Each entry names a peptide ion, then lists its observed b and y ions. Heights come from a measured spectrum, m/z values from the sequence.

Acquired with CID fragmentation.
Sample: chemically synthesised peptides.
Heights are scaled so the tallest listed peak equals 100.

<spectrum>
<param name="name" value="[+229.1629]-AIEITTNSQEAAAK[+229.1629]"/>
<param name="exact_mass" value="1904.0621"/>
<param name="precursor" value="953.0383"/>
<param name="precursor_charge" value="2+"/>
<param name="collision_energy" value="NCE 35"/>
<m_z>301.207 376.276 414.291 447.313 518.350 524.285 543.334 574.809 589.387 625.333 656.418 681.875 718.430 746.396 757.466 802.938 846.488 858.513 933.520 972.556 1047.563 1059.588 1148.611 1187.647 1249.659 1316.690 1362.743 1387.727 1458.764 1491.785 1529.801 1604.869</m_z>
<intensity>22.3 77.6 28.7 31.9 25.5 4.3 100.0 3.2 37.2 6.4 64.9 4.3 30.9 4.3 42.6 13.8 19.2 45.8 59.6 26.6 26.6 12.8 52.1 12.8 98.9 31.9 41.5 25.5 29.8 35.1 42.6 13.8</intensity>
<ion>"b1" "y1" "b2" "y2" "y3" "y8^2" "b3" "y9^2" "y4" "y10^2" "b4" "y11^2" "y5" "y12^2" "b5" "y13^2" "y6" "b6" "y7" "b7" "y8" "b8" "y9" "b9" "y10" "b10" "y11" "b11" "b12" "y12" "b13" "y13"</ion>
</spectrum>

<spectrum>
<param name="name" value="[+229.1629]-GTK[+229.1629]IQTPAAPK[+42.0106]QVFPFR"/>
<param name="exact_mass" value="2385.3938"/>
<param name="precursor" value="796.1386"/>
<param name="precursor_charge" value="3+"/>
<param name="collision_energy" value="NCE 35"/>
<m_z>287.192 333.192 373.252 388.239 397.221 419.240 429.794 482.274 493.824 530.801 544.347 566.309 592.874 601.838 628.392 650.364 663.911 665.377 700.888 712.437 745.497 764.917 797.490 821.459 858.581 861.519 911.054 963.541 984.588 986.640 1000.088 1033.114 1050.612 1060.594 1087.688 1106.648 1131.631 1202.668 1255.777 1299.721 1326.815 1400.769 1528.827 1641.911</m_z>
<intensity>2.0 1.0 9.0 4.0 3.0 19.0 17.0 3.0 79.0 52.0 64.0 33.0 9.0 3.0 83.0 25.0 78.0 29.0 8.0 7.0 9.0 41.0 2.0 2.0 9.0 31.0 19.0 13.0 15.0 18.0 4.0 2.0 7.0 100.0 24.0 18.0 20.0 11.0 7.0 57.0 24.0 13.0 4.0 1.0</intensity>
<ion>"b1" "y5^2" "b3^2" "b2" "y6^2" "y3" "b4^2" "y7^2" "b5^2" "y8^2" "b6^2" "y4" "b7^2" "y10^2" "b8^2" "y11^2" "b9^2" "y5" "y12^2" "b10^2" "b3" "y13^2" "b11^2" "y14^2" "b4" "b12^2" "b13^2" "y7" "b14^2" "b5" "y15^2" "b15^2" "y16^2" "y8" "b6" "b16^2" "y9" "y10" "b8" "y11" "b9" "y12" "y13" "y14"</ion>
</spectrum>

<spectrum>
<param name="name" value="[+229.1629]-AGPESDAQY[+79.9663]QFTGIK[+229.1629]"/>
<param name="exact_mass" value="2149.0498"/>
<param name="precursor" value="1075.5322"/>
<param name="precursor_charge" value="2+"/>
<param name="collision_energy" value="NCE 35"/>
<m_z>301.207 358.229 376.276 455.282 489.360 546.381 584.324 647.429 671.356 786.383 794.497 848.395 857.420 896.921 922.556 925.432 985.479 1165.586 1228.508 1293.644 1356.567 1364.681 1479.708 1503.635 1566.740 1604.683 1661.705 1695.783 1774.789 1792.836 1849.857</m_z>
<intensity>1.0 5.0 27.0 1.0 6.0 20.0 21.0 15.0 8.0 100.0 14.0 2.0 10.0 2.0 10.0 4.0 15.0 9.0 7.0 2.0 8.0 75.0 7.0 8.0 15.0 2.0 4.0 4.0 21.0 7.0 9.0</intensity>
<ion>"b1" "b2" "y1" "b3" "y2" "y3" "b4" "y4" "b5" "b6" "y5" "y12^2" "b7" "y13^2" "y6" "y14^2" "b8" "y7" "b9" "y8" "b10" "y9" "y10" "b11" "y11" "b12" "b13" "y12" "b14" "y13" "y14"</ion>
</spectrum>

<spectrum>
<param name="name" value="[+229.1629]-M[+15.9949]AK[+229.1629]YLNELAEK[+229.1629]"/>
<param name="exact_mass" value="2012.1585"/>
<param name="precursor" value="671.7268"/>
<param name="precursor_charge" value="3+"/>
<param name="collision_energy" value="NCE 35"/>
<m_z>345.223 376.276 377.206 403.254 448.243 484.786 505.318 541.328 576.355 598.349 689.440 719.412 754.931 783.469 805.501 818.482 819.452 932.525 1045.609 1081.648 1195.691 1208.672</m_z>
<intensity>1.2 47.6 10.7 3.6 3.6 16.7 58.3 31.0 100.0 29.8 63.1 91.7 34.5 11.9 3.6 61.9 67.9 38.1 8.3 1.2 2.4 6.0</intensity>
<ion>"y4^2" "y1" "b1" "b3^2" "b2" "b4^2" "y2" "b5^2" "y3" "b6^2" "y4" "b8^2" "b9^2" "y9^2" "b3" "y5" "b10^2" "y6" "y7" "b5" "b6" "y8"</ion>
</spectrum>

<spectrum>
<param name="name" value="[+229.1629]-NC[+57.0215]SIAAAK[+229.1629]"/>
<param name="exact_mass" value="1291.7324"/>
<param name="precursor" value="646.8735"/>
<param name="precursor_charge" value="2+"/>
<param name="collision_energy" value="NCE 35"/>
<m_z>344.213 376.276 395.255 447.313 475.271 504.244 518.350 589.387 591.276 702.471 704.360 775.397 789.503 846.434 917.471 949.534</m_z>
<intensity>33.0 59.0 2.0 61.0 6.0 32.0 80.0 100.0 56.0 28.0 71.0 57.0 45.0 64.0 45.0 41.0</intensity>
<ion>"b1" "y1" "y6^2" "y2" "y7^2" "b2" "y3" "y4" "b3" "y5" "b4" "b5" "y6" "b6" "b7" "y7"</ion>
</spectrum>

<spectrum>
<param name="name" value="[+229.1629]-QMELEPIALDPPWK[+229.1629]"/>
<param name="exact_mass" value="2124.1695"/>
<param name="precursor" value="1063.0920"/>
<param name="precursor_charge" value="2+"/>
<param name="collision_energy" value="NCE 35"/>
<m_z>358.229 376.276 618.312 659.408 731.396 756.461 860.439 871.488 957.491 984.572 1070.575 1141.612 1254.697 1265.745 1369.724 1394.788 1507.872</m_z>
<intensity>1.0 2.0 8.0 10.0 8.0 100.0 36.0 2.0 2.0 1.0 6.0 6.0 7.0 9.0 78.0 1.0 1.0</intensity>
<ion>"b1" "y1" "b3" "y3" "b4" "y4" "b5" "y5" "b6" "y6" "b7" "b8" "b9" "y9" "b10" "y10" "y11"</ion>
</spectrum>

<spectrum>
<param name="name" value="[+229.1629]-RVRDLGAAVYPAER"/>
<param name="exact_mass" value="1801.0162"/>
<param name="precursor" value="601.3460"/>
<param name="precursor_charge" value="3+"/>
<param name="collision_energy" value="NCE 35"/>
<m_z>175.119 236.629 321.224 378.738 386.271 435.280 463.790 472.251 485.340 499.309 523.785 534.827 581.299 584.362 635.315 659.349 665.893 708.883 714.420 734.383 749.938 756.468 805.420 814.460 876.457 933.479 1046.563 1161.590</m_z>
<intensity>8.5 1.7 15.3 22.0 3.4 3.4 5.1 8.5 6.8 6.8 3.4 5.1 100.0 16.9 13.6 5.1 27.1 10.2 5.1 5.1 16.9 5.1 16.9 81.3 3.4 3.4 28.8 5.1</intensity>
<ion>"y1" "y4^2" "b3^2" "b4^2" "b1" "b5^2" "b6^2" "y4" "b2" "b7^2" "y10^2" "b8^2" "y11^2" "b9^2" "y5" "y12^2" "b10^2" "y13^2" "b11^2" "y6" "b12^2" "b4" "y7" "b13^2" "y8" "y9" "y10" "y11"</ion>
</spectrum>

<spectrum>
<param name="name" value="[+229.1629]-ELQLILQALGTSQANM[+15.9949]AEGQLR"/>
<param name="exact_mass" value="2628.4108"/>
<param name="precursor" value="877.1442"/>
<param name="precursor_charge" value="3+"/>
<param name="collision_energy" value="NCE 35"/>
<m_z>288.203 301.666 337.185 416.262 472.297 473.283 567.272 600.355 602.326 610.788 661.312 673.363 689.823 713.440 746.365 781.883 820.398 826.524 845.912 902.455 934.441 939.608 958.997 1005.478 1015.539 1067.666 1079.568 1133.537 1136.110 1138.703 1220.569 1251.787 1308.809 1321.616 1378.638 1409.857 1491.722 1496.889 1695.984</m_z>
<intensity>25.0 5.0 2.5 12.5 7.5 100.0 5.0 22.5 47.5 10.0 15.0 55.0 12.5 20.0 27.5 25.0 92.6 97.5 35.0 15.0 82.5 25.0 7.5 57.5 17.5 45.0 10.0 32.5 5.0 40.0 45.0 70.0 15.0 15.0 32.5 32.5 5.0 7.5 2.5</intensity>
<ion>"y2" "y5^2" "y6^2" "y3" "b2" "y4" "y10^2" "b3" "y5" "y11^2" "y12^2" "y6" "y13^2" "b4" "y14^2" "y15^2" "y7" "b5" "y16^2" "y17^2" "y8" "b6" "y18^2" "y9" "y19^2" "b7" "y20^2" "y10" "y21^2" "b8" "y11" "b9" "b10" "y12" "y13" "b11" "y14" "b12" "b14"</ion>
</spectrum>

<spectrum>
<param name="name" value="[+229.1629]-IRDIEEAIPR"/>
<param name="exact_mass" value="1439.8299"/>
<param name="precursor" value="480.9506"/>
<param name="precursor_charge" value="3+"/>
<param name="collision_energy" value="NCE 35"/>
<m_z>175.119 228.650 250.181 272.172 293.171 307.695 343.254 364.237 385.256 414.235 428.758 456.293 493.279 499.355 528.798 549.799 585.336 614.382 633.866 714.378 727.466 827.462 856.509 942.489 1056.589 1169.673</m_z>
<intensity>18.0 2.0 10.0 42.0 2.0 61.0 10.0 10.0 15.0 1.0 41.0 46.0 36.0 2.0 46.0 4.0 100.0 3.0 32.0 17.0 1.0 21.0 1.0 3.0 11.0 2.0</intensity>
<ion>"y1" "y4^2" "b2^2" "y2" "y5^2" "b3^2" "b1" "b4^2" "y3" "y7^2" "b5^2" "y4" "b6^2" "b2" "b7^2" "y9^2" "y5" "b3" "b9^2" "y6" "b4" "y7" "b5" "y8" "b7" "b8"</ion>
</spectrum>